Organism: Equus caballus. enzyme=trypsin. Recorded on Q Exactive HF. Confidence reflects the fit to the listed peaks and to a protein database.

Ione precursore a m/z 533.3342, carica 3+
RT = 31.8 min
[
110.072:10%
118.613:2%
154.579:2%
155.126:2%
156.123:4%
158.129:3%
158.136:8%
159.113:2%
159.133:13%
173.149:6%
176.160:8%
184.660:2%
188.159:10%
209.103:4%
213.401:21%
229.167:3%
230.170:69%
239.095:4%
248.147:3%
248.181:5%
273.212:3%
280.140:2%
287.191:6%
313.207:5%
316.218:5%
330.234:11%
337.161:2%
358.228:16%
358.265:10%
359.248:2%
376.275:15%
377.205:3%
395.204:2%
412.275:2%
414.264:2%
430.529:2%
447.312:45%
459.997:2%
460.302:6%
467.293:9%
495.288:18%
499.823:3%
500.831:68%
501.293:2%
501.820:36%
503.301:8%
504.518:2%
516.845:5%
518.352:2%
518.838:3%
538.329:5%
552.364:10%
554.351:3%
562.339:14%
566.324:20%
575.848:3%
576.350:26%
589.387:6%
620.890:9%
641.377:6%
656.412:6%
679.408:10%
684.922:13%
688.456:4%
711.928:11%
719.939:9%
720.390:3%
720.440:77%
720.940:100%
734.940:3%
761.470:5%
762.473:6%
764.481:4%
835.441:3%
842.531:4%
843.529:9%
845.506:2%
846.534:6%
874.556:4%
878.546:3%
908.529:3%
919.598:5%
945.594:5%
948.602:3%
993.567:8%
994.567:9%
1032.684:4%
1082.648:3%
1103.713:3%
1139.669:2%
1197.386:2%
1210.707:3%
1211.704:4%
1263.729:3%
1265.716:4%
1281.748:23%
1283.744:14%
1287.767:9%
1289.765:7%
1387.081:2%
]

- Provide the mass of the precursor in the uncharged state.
  M = (m/z − 1.00728) × 3 = 1596.981 Da.

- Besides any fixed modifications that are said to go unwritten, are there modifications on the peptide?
  Yes, modified as follows: a TMT 6/10/11-plex tag on the N-terminus, a TMT 6/10/11-plex tag on K6 and a TMT 6/10/11-plex tag on K9.

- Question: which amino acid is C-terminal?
  The residue is lysine (K).

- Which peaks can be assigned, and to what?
  376.275 (y1 +K(tmt)) | 447.312 (y2 +A) | 562.339 (y3 +D) | 919.598 (y4 +K(tmt)) | 460.302 (y4++) | 1032.684 (y5 +I) | 516.845 (y5++) | 1103.713 (y6 +A) | 552.364 (y6++) | 620.890 (y7++ +H) | 414.264 (y7+++) | 656.412 (y8++ +A) | 287.191 (b1 +(tmt)-G) | 358.228 (b2 +A) | 495.288 (b3 +H) | 248.147 (b3++) | 566.324 (b4 +A) | 679.408 (b5 +I) | 518.838 (b6++ +K(tmt)) | 576.350 (b7++ +D) | 358.265 (y1-H2O) | 359.248 (y1-NH3) | 330.234 (a2) | 467.293 (a3) | 538.329 (a4) | 280.140 (int. AHA) | 110.072 (immonium H) | 230.170 (cleaved tag)

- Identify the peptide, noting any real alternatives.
  1. (tmt)-GAHAIK(tmt)DAK(tmt) (prob. 99%)